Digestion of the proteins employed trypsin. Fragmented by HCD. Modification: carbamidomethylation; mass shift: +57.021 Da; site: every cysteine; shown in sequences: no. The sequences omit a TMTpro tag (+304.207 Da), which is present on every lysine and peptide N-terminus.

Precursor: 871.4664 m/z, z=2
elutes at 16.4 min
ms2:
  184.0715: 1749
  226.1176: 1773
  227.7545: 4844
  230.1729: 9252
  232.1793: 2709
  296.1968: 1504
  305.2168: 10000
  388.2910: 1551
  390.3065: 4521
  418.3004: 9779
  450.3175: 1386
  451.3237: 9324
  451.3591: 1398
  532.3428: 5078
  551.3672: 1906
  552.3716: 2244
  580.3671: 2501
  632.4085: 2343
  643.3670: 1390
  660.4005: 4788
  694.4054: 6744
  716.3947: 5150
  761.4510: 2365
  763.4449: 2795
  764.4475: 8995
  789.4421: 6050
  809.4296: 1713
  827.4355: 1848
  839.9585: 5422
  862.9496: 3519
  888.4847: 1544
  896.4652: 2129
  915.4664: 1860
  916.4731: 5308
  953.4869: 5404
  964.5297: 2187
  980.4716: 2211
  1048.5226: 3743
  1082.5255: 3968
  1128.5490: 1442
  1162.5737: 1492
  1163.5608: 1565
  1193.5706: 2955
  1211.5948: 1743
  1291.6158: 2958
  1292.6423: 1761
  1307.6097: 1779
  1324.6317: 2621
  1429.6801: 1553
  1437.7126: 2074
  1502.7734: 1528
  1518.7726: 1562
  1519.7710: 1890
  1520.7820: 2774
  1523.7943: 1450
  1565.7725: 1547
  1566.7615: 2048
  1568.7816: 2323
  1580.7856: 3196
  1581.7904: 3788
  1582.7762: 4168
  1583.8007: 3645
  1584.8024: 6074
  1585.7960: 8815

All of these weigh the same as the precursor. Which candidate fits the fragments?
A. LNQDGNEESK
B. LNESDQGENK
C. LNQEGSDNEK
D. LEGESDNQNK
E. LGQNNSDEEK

C. The b and y ions that match come to 7 for A, 7 for B, 15 for C, 4 for D and 6 for E.

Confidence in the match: near certain, 99%
Peak assignments: 305.2168: cleaved tag; 390.3065: a1+; 418.3004: b1+; 451.3237: y1+; 532.3428: b2+; 580.3671: y2+; 632.4085: a3+; 643.3670: b3-NH3+; 660.4005: b3+; 694.4054: y3+; 761.4510: a4+; 789.4421: b4+; 809.4296: y4+; 862.9496: precursor-NH3++; 896.4652: y5+; 916.4731: b6-NH3+; 953.4869: y6+; 1048.5226: b7+; 1082.5255: y7+; 1162.5737: b8+; 1193.5706: y8-NH3+; 1291.6158: b9+; 1307.6097: y9-NH3+; 1324.6317: y9+